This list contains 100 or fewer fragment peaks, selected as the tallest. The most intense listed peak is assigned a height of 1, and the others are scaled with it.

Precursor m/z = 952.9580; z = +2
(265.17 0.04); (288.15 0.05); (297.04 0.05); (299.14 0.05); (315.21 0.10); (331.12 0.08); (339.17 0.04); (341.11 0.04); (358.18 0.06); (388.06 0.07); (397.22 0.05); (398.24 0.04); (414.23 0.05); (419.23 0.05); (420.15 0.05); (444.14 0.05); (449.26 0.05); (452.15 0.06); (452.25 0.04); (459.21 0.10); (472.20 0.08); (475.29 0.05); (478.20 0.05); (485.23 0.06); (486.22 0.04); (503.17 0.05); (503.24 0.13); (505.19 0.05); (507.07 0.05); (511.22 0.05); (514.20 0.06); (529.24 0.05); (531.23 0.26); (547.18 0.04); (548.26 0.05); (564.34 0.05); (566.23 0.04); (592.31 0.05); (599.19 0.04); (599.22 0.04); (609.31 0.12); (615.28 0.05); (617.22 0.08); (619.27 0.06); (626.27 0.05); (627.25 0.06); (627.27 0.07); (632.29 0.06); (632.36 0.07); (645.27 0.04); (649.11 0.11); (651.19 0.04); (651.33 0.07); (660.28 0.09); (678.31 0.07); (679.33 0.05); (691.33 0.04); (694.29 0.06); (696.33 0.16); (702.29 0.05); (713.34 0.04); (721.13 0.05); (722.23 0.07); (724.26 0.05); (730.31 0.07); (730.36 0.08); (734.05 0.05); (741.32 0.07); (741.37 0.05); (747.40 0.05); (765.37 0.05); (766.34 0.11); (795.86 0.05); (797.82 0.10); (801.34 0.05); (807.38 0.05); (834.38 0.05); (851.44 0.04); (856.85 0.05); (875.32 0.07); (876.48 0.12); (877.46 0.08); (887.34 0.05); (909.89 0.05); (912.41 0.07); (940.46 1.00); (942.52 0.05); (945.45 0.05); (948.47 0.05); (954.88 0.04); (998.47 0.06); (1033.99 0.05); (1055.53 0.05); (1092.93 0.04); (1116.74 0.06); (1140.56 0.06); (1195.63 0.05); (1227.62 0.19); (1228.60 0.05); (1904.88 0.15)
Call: SLSNEFSSLPFSFM(ox)PAK
Assignment confidence: secure, 99%
Mods: oxidation on M14
Elemental formula: C87H129N19O27S
Share of listed intensity explained: 34%
Neutral mass: 1903.901 Da
Interpreted peaks: 940.46 y8; 531.23 b5; 1227.62 y11; 696.33 y6; 503.24 a5; 609.31 y5; 315.21 y3; 331.12 internal-SNE; 678.31 b6; 1140.56 y10; 478.20 internal-SNEF; 288.15 b3; 626.27 internal-PFSFM(ox); 834.38 b8-18; 679.33 y12-17^2; 398.24 y4-64

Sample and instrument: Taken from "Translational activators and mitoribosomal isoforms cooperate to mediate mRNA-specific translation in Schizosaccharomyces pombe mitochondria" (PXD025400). Organism: Schizosaccharomyces pombe 927. The study identifies translational activators (Cbp7, Cbp8) and partners controlling Cytb and Cox1 synthesis in fission yeast mitochondria. cMyc-tagged Cbp7, Mrh5 and Ppr4 were immunoprecipitated from mitochondrial extracts, with an untagged wild type as control, and co-purifying proteins were identified by LC-MS/MS. Sample conditions: material: mitochondria; extract: anti-cMyc immunoprecipitate. Enzymatic digestion was performed using trypsin. Instrument = timsTOF Pro.